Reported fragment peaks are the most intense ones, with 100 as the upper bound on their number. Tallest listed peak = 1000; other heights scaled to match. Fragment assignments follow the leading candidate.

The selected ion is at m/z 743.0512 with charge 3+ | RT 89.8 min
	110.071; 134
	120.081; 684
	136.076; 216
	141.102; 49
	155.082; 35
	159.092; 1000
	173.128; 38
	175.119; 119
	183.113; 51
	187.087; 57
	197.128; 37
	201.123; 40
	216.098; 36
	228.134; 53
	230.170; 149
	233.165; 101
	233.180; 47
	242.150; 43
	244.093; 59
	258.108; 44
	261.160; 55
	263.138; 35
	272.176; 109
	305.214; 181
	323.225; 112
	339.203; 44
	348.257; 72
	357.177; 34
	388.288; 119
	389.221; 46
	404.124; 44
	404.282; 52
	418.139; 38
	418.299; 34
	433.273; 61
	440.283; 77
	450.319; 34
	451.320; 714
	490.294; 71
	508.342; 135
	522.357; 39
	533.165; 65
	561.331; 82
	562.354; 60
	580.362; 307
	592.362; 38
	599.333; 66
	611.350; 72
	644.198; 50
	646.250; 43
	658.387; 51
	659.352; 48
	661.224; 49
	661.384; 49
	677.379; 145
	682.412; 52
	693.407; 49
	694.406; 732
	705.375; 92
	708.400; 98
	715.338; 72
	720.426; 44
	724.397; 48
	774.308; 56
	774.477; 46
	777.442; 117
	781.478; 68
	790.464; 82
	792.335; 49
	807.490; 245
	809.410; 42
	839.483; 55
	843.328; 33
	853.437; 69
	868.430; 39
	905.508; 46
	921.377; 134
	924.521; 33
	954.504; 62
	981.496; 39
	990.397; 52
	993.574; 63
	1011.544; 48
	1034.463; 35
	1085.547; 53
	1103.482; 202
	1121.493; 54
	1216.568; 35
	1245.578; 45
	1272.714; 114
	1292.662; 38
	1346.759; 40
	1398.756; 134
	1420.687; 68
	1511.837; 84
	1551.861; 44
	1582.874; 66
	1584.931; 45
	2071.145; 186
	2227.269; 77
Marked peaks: {"y1": 451.320, "y2": 580.362, "y3": 694.406, "y4": 807.490, "y5": 993.574, "b2": 261.160, "b3": 389.221, "b6": 792.335, "b7": 921.377, "b8": 1034.463, "b9": 1121.493, "y2-H2O": 562.354, "y3-NH3": 677.379, "y4-NH3": 790.464, "b9-H2O": 1103.482, "b10-H2O": 1216.568, "a2": 233.165, "LS-CO internal": 173.128, "LS-H2O internal": 183.113, "LS internal": 201.123, "QD-CO internal": 216.098, "IN internal": 228.134, "LQ internal": 242.150, "QD internal": 244.093, "QE internal": 258.108, "LQD internal": 357.177, "QDC[Carbamidomethyl] internal": 404.124, "C[Carbamidomethyl]QE internal": 418.139, "DC[Carbamidomethyl]QE internal": 533.165, "imm F": 120.081, "imm W": 159.092, "intact tag": 305.214}
Hits:
#1 FLQDC[Carbamidomethyl]QELSLWINEK[TMTpro]: 0.99
Modifications: carbamidomethylation on C5 and a TMTpro tag on K15 | Elemental formula: C94[13C]7H156N22[15N]2O30S | Calculated mass: 2226.1315 Da | Precursor mass error: +0.1 ppm | Cleavages seen: 11 of 14 | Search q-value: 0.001 | Taxon: Rattus norvegicus | Neutral mass: 2226.132 Da

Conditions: Sample organism: Rattus norvegicus. The sample: material: hippocampus; time: young adult (8 weeks old at start); tmt mix: ethanol gavage and water gavage rats; fraction: 24. Peptides were produced with trypsin as the protease. The data come from Q Exactive HF.